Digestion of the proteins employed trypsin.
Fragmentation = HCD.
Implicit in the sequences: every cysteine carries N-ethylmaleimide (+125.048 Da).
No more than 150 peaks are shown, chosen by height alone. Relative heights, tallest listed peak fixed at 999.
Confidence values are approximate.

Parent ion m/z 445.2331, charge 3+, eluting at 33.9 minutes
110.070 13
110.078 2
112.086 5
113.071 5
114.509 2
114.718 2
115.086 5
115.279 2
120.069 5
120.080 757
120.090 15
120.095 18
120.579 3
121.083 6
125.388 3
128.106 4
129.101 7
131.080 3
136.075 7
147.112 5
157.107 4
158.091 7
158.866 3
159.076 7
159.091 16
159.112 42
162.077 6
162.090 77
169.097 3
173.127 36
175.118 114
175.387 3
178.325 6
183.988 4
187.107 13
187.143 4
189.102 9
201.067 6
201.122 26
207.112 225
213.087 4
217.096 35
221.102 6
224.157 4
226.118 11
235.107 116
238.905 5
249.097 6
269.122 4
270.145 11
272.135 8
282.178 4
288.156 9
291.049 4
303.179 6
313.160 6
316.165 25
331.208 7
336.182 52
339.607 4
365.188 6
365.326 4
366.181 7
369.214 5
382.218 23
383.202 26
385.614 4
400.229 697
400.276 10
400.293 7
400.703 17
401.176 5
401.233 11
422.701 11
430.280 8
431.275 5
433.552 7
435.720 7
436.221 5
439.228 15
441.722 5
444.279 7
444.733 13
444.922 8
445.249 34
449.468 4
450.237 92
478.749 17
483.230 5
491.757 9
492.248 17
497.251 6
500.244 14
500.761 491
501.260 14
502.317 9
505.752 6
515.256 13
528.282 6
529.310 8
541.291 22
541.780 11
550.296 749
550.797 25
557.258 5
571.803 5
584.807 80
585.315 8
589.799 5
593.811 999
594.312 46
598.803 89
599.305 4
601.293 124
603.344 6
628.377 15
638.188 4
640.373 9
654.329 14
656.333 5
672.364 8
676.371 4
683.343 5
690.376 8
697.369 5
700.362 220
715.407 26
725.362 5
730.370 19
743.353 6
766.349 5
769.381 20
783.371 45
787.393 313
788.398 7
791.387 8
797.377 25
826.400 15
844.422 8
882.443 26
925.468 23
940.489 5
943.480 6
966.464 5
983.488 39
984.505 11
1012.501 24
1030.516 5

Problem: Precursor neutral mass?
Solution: That works out to 1332.677 Da: (m/z − 1.00728) × 3.

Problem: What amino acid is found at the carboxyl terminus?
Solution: The residue is arginine (R).

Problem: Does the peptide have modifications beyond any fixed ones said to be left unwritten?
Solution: No, none to report.

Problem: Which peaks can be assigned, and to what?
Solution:
y1 +R 175.118
y2 +Q 303.179
y3 +P 400.229
y4 +D 515.256
y5^2 +R 336.182
y6^2 +E 400.703
y7^2 +V 450.237
y8^2 +T 500.761
y9^2 +V 550.296
y10^2 +S 593.811
b2 +FS 235.107
y1-H2O 157.107
y1-NH3 158.091
y3-H2O 382.218
y3-NH3 383.202
y4-H2O 497.251
y5-NH3 654.329
y6-NH3 783.371
y7-NH3 882.443
y7-NH3^2 441.722
y8-NH3 983.488
y8-H2O^2 491.757
y8-NH3^2 492.248
y9-H2O^2 541.291
y9-NH3^2 541.780
y10-H2O^2 584.807
b2-H2O 217.096
b3-H2O 316.165
a2 207.112
precursor-H2O^3 439.228
internal SV-CO 159.112
internal SV-H2O 169.097
internal VT-CO 173.127
internal SV 187.107
internal VT 201.122
internal DP 213.087
internal PQ 226.118
internal SVT-H2O 270.145
internal RD 272.135
internal SVT 288.156
internal ERD 401.176
internal VERD 500.244
R-NH3 immonium 112.086
F immonium 120.080
y8^2 13C 501.260
y9^2 13C 550.797
y10^2 13C 594.312

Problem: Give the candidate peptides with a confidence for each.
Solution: FSVTVERDPQR
Confidence: very strong